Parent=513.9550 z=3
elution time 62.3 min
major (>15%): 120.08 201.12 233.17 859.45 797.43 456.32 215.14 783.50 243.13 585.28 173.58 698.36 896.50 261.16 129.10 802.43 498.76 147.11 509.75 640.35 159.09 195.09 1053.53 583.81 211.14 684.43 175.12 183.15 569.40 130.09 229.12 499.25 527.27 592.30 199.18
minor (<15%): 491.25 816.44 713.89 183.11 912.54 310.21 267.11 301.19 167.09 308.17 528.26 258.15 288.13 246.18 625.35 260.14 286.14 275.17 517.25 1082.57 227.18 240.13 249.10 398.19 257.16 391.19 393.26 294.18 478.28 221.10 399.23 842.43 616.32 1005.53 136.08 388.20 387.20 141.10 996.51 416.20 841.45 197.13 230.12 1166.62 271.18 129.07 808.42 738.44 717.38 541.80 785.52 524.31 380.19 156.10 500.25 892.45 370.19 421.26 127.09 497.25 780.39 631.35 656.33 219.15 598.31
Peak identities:
147.11  y1
275.17  y2
491.25  y4
592.30  y5
802.43  y7
859.45  y8
996.51  y9
498.76  y9^2+
1053.53  y10
527.27  y10^2+
1166.62  y11
583.81  y11^2+
640.35  y12^2+
713.89  y13^2+
261.16  b2
738.44  b7
129.10  y1-H2O
130.09  y1-NH3
257.16  y2-H2O
258.15  y2-NH3
288.13  y5-NH3^2+
841.45  y8-H2O
842.43  y8-NH3
631.35  y12-H2O^2+
233.17  a2
308.17  int(LGH)
421.26  int(ILGH)
120.08  imm. F
Assignment: LFILGHGPLTSEQK
P(correct): 99%
Formula: C71H114N18O20 | Calculated monoisotopic mass: 1538.8457 Da | Mass error: -1.6 ppm | Explained intensity: 36% | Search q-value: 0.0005 | Taxon: Mus musculus | Termini: one end was not made by the enzyme | Residues the ladder does not order: P8-L9, S11-E12

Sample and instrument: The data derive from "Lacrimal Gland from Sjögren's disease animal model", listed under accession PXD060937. Species: Mus musculus. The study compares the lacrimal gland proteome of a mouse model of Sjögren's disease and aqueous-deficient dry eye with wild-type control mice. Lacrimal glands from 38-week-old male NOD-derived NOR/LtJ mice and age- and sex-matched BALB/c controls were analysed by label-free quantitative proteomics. Recorded for this sample: material: lacrimal gland; strain: BALB/c; health: healthy control; time: 38 weeks of age; extract: urea lysate, S-Trap tryptic digest. Proteolysis: trypsin. Fragment spectra were generated by HCD and measured on Orbitrap Fusion ETD.